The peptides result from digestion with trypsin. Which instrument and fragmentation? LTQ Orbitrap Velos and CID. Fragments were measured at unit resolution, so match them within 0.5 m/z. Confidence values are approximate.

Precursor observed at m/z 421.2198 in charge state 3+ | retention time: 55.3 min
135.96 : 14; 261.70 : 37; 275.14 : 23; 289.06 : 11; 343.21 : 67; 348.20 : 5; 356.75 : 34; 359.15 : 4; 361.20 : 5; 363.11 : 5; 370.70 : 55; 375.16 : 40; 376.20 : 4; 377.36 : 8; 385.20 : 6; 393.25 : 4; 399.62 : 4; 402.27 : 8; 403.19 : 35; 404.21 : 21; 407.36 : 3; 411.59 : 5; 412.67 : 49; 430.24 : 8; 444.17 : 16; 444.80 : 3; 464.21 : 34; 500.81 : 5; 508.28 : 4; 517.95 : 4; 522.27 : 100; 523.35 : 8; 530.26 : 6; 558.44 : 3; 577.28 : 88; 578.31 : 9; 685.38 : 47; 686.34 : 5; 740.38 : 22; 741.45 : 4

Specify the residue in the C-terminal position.
Lysine (K)

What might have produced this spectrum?
1. KDGYLYFLDK [99%]

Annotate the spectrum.
- 135.96: imm. Y
- 261.70: y4++
- 289.06: b5++
- 343.21: y5++
- 370.70: b6++
- 375.16: y3
- 376.20: y3 isotope
- 399.62: y6++
- 444.17: b7++
- 464.21: b4
- 522.27: y4
- 523.35: y4 isotope
- 577.28: b5
- 578.31: b5 isotope
- 685.38: y5
- 686.34: y5 isotope
- 740.38: b6
- 741.45: b6 isotope